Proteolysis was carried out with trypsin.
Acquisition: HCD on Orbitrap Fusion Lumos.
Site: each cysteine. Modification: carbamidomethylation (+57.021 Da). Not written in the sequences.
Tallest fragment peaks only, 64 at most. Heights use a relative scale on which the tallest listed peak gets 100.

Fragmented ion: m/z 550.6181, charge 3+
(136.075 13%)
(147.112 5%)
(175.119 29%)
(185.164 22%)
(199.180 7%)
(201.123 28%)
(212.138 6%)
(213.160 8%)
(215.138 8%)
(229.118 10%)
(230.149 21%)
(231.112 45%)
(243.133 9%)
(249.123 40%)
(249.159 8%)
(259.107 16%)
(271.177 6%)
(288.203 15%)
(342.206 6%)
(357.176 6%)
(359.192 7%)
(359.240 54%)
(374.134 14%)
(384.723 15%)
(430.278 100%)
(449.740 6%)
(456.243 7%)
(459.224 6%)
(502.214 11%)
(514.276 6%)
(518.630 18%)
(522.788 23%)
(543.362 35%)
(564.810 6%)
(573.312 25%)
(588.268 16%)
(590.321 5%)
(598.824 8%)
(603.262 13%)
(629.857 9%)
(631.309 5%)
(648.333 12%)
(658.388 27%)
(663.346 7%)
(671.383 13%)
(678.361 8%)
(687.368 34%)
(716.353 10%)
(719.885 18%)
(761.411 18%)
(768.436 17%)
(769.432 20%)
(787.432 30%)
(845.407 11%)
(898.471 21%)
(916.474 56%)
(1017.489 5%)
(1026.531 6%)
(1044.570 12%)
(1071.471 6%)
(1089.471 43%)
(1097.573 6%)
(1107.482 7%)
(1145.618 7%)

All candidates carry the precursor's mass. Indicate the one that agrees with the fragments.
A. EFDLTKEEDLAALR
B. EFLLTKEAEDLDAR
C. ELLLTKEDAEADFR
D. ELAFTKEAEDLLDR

It is A, EFDLTKEEDLAALR.

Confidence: secure, 99%
Peak identities: y_1 at 175.12, y_2 at 288.20, y_3 at 359.24, y_4 at 430.28, y_5 at 543.36, y_6 at 658.39, y_7 at 787.43, y_8 at 916.47, y_9 at 1044.57, y_9++ at 522.79, y_10 at 1145.62, y_10++ at 573.31, y_11++ at 629.86, y_12++ at 687.37, b_9 at 1107.48, y_2-NH3 at 271.18, y_8-H2O at 898.47, y_8-H2O++ at 449.74, y_9-NH3++ at 514.28, y_12-H2O++ at 678.36, b_2-H2O at 259.11, b_3-H2O at 374.13, b_5-H2O at 588.27, b_7-H2O at 845.41, b_9-H2O at 1089.47, a_2 at 249.12, internal-TK-H2O at 212.14, internal-LT at 215.14, internal-TK at 230.15, internal-TKE at 359.19, internal-KEED at 502.21
Looks chimeric with: DIQVIVNVPPTVQAR [z=3] - b_2 at 229.12, b_3 at 357.18, b_4 at 456.24, y_6 at 671.38, y_7 at 768.44